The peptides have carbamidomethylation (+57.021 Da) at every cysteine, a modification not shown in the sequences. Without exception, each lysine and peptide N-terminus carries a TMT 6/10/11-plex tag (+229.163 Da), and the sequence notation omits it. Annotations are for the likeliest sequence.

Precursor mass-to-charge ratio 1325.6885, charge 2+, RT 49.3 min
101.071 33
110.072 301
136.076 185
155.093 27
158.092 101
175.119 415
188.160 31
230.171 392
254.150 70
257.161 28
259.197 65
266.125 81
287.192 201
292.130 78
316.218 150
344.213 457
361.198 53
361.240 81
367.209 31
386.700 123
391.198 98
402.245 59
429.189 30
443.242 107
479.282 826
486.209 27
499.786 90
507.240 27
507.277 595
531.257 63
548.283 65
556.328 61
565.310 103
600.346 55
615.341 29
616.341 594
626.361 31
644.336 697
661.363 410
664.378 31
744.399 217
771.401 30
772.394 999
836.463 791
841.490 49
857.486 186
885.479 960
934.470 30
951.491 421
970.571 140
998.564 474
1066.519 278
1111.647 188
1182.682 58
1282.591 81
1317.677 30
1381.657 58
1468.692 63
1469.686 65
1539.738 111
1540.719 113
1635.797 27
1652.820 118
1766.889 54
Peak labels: {"y1 +R": 175.119, "y3 +QV": 402.245, "y4 +Y": 565.310, "y5 +V": 664.378, "y7 +AT": 836.463, "y8 +D": 951.491, "y9 +D": 1066.519, "y11 +TD": 1282.591, "y12 +V": 1381.657, "y13 +S": 1468.692, "y14 +A": 1539.738, "y15 +I": 1652.820, "b1 +G": 287.192, "b2 +G": 344.213, "b3 +Y": 507.277, "b4 +H": 644.336, "b5 +Q": 772.394, "b6 +L": 885.479, "b7 +I": 998.564, "b8 +I": 1111.647, "b9 +A": 1182.682, "y1-NH3": 158.092, "y2-NH3": 257.161, "y4-NH3": 548.283, "y8-NH3": 934.470, "y15-NH3": 1635.797, "a1": 259.197, "a2": 316.218, "a3": 479.282, "a4": 616.341, "a5": 744.399, "a6": 857.486, "a7": 970.571, "internal HQ": 266.125, "internal YQ": 292.130, "internal VYQ": 391.198, "internal YHQ": 429.189, "internal GYHQ": 486.209, "imm. Q": 101.071, "imm. H": 110.072, "imm. Y": 136.076, "intact tag": 230.171, "y13 M+1": 1469.686}
Best hit: GGYHQLIIASVTDDDATVYQVR
P(correct): 0.99
Modified residues: only the fixed ones | Calculated monoisotopic mass: 2649.3601 Da | Mass error: +0.9 ppm | Intensity explained: 87% | Protein: Titin (Ttn, A2ASS6) | Protein positions: 32771-32792 | Taxon: Mus musculus | Observed mass: 2649.362 Da | Order not shown by the fragments: T12-D13, A16-T17, Q20-V21

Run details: The sample was sourced from Mus musculus. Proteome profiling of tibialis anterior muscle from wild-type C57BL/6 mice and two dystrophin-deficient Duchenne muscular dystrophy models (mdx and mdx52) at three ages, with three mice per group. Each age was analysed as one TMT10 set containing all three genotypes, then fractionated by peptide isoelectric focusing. Recorded for this sample: strain: C57BL/6 background; material: tibialis anterior muscle; health: mixed: healthy and Duchenne muscular dystrophy models; time: 16 weeks of age; multiplexed genotypes: wild type, mdx, mdx52 (3 mice each); fraction: IEF fraction 48. The proteins underwent trypsin digestion. Instrument: Q Exactive, HCD.